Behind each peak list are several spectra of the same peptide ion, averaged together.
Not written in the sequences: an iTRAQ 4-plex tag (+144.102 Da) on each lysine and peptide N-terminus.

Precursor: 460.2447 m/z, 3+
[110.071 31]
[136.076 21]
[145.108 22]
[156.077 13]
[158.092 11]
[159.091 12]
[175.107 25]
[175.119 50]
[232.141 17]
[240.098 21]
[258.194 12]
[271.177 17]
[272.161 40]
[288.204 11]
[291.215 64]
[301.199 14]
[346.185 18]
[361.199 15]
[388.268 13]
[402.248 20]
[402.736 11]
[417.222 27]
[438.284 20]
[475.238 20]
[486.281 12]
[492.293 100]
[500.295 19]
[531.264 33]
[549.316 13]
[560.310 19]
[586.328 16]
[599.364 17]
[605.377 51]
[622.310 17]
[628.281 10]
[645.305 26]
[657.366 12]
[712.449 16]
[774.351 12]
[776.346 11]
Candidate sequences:
- SNANNELGFLR [very high]
Modified residues: only the fixed ones | Molecular formula: C56[13C]3H95N18[15N]O19 | Monoisotopic mass: 1377.7123 Da | Cleavages seen: 9 of 10
Fragment annotation: 492.293 = y4 | 605.377 = y5 | 175.119 = y1 | 531.264 = b4 | 417.222 = b3 | 645.305 = b5 | 145.108 = whole tag | 346.185 = b2 | 232.141 = b1 | 271.177 = y2-NH3 | 774.351 = b6 | 288.204 = y2 | 158.092 = y1-NH3 | 628.281 = b5-NH3

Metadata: Taxonomy: Plasmodium falciparum. Fragmented using HCD.